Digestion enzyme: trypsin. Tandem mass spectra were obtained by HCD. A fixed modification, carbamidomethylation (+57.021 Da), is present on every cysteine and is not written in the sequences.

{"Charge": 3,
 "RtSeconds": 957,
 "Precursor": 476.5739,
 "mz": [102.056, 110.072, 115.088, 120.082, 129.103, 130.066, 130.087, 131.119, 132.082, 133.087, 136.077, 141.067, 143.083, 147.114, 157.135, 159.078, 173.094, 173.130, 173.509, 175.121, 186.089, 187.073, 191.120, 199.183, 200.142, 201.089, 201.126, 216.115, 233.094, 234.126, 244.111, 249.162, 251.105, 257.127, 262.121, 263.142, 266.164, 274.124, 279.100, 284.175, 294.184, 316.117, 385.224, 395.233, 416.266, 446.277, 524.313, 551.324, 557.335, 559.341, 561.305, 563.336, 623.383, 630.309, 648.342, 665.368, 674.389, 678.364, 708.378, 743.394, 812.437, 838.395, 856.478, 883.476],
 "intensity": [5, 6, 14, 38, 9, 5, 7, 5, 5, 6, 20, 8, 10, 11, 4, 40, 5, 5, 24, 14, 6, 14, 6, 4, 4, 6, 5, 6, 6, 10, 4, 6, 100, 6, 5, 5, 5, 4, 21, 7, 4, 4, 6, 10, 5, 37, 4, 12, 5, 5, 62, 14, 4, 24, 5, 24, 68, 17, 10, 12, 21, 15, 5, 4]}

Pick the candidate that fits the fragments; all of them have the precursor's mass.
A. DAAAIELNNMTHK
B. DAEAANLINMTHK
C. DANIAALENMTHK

Choice B (DAEAANLINMTHK). Matches among the b and y ions: 5 for A, 8 for B and 5 for C.

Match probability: 99%
Peak identities:
147.114 y1
284.175 y2
385.224 y3
630.309 y5
743.394 y6
856.478 y7
187.073 b2
316.117 b3
129.103 y1-H2O
130.087 y1-NH3
266.164 y2-H2O
159.078 a2
102.056 immonium E
110.072 immonium H